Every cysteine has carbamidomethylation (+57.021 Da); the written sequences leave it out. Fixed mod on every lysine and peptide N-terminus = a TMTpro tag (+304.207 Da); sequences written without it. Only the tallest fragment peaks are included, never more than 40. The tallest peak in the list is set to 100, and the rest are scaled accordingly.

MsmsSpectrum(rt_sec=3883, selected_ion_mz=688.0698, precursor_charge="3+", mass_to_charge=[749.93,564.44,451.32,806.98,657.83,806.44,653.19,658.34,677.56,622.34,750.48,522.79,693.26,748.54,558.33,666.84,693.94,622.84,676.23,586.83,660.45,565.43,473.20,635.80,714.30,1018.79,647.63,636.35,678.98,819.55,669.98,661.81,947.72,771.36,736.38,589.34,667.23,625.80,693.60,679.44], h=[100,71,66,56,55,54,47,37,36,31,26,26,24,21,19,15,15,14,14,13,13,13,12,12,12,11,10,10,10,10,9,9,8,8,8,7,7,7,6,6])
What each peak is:
| m/z | ion |
|---|---|
| 451.32 | y1 |
| 473.20 | b6^2+ |
| 522.79 | b7^2+ |
| 558.33 | b8^2+ |
| 564.44 | y2 |
| 565.43 | y2 isotope |
| 586.83 | b9^2+ |
| 622.34 | b10^2+ |
| 657.83 | b11^2+ |
| 660.45 | y3-NH3 |
| 677.56 | y3 |
| 693.60 | b12^2+ |
| 748.54 | y4 |
| 749.93 | b13^2+ |
| 806.44 | b14^2+ |
| 819.55 | y5 |
| 947.72 | y7 |
| 1018.79 | y8 |
Potential peptides: {"SM(ox)ATPHVAGAAAILK": "99%"}
Modified residues: oxidation on M2
Precursor mass error: -1.3 ppm
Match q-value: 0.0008
Order not fixed by the main ion series: S1-H6

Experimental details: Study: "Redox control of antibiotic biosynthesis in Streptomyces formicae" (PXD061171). Sample source (organism): Streptomyces formicae. Sample details: material: whole-cell biomass; medium: SFM agar; time: 5 days growth. Proteins were subjected to digestion with trypsin. Spectra were acquired by CID fragmentation; the instrument was Orbitrap Eclipse. Expect fragment mass errors of up to 0.5 m/z.